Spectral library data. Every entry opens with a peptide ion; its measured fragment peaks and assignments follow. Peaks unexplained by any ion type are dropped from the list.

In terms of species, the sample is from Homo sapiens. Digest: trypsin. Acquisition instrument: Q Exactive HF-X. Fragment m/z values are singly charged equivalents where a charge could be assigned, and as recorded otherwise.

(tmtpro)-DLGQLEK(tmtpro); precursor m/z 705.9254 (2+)
[
215.139 / 11 (int. LE-CO)
243.134 / 4 (int. LE)
299.171 / 7 (int. LGQ)
305.214 / 30 (tag ion)
420.242 / 100 (b1)
451.320 / 69 (y1)
505.330 / 8 (a2)
533.327 / 26 (b2)
562.353 / 5 (a3)
580.363 / 33 (y2)
590.347 / 26 (b3)
690.412 / 30 (a4)
693.448 / 28 (y3)
718.406 / 77 (b4)
803.496 / 12 (y4-H2O)
804.478 / 7 (y4-NH3)
821.503 / 7 (y4)
831.490 / 41 (b5)
878.528 / 20 (y5)
932.534 / 6 (a6)
960.533 / 43 (b6)
991.611 / 32 (y6)
1410.844 / 75 (p)
]
Posterior probability: 0.99

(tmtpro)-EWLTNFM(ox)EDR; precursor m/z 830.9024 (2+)
[
112.087 / 9 (immonium R-NH3)
120.081 / 44 (immonium F)
158.093 / 11 (y1-NH3)
175.119 / 100 (y1)
273.121 / 9 (y2-NH3)
290.146 / 28 (y2)
305.214 / 38 (tag ion)
401.178 / 15 (y3-H2O)
406.262 / 12 (a1)
434.257 / 38 (b1)
592.343 / 10 (a2)
620.338 / 23 (b2)
649.295 / 6 (y5-CH4SO)
733.422 / 19 (b3)
763.339 / 8 (y6-CH4SO)
834.467 / 9 (b4)
864.389 / 9 (y7-CH4SO)
948.514 / 14 (b5)
977.471 / 6 (y8-CH4SO)
1067.585 / 13 (a6)
1095.579 / 7 (b6)
1163.549 / 38 (y9-CH4SO)
1660.799 / 13 (p)
]
Posterior probability: 0.99

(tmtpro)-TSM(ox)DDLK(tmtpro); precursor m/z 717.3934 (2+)
[
305.214 / 41 (tag ion)
378.267 / 12 (a1)
406.263 / 42 (b1)
451.320 / 72 (y1)
465.300 / 22 (a2)
493.295 / 22 (b2)
564.405 / 94 (y2)
576.333 / 7 (b3-CH4SO)
679.432 / 54 (y3)
691.359 / 47 (b4-CH4SO)
708.387 / 7 (p-H2O 2+)
755.357 / 12 (b4)
794.459 / 22 (y4)
806.387 / 100 (b5-CH4SO)
870.386 / 25 (b5)
877.497 / 13 (y5-CH4SO)
919.471 / 34 (b6-CH4SO)
964.529 / 26 (y6-CH4SO)
983.466 / 8 (b6)
1028.529 / 7 (y6)
1433.781 / 83 (p)
]
Posterior probability: 0.99

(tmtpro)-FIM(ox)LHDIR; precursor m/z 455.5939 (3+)
[
110.072 / 40 (immonium H)
112.087 / 2 (immonium R-NH3)
120.081 / 13 (immonium F)
158.093 / 5 (y1-NH3)
175.119 / 30 (y1)
223.155 / 2 (int. LH-CO)
251.150 / 3 (int. LH)
253.093 / 13 (int. HD)
271.177 / 6 (y2-NH3)
288.203 / 100 (y2)
305.214 / 10 (tag ion)
366.178 / 6 (int. LHD)
386.204 / 2 (y3-NH3)
403.230 / 18 (y3)
424.288 / 17 (a1)
452.284 / 63 (b1)
523.262 / 3 (y4-NH3)
537.373 / 8 (a2)
540.289 / 22 (y4)
565.368 / 39 (b2)
648.405 / 15 (b3-CH4SO)
653.374 / 16 (y5)
712.403 / 6 (b3)
736.411 / 21 (y6-CH4SO)
761.491 / 4 (b4-CH4SO)
800.408 / 2 (y6)
825.489 / 1 (b4)
849.495 / 13 (y7-CH4SO)
1013.576 / 4 (b6-CH4SO)
]
Posterior probability: 0.99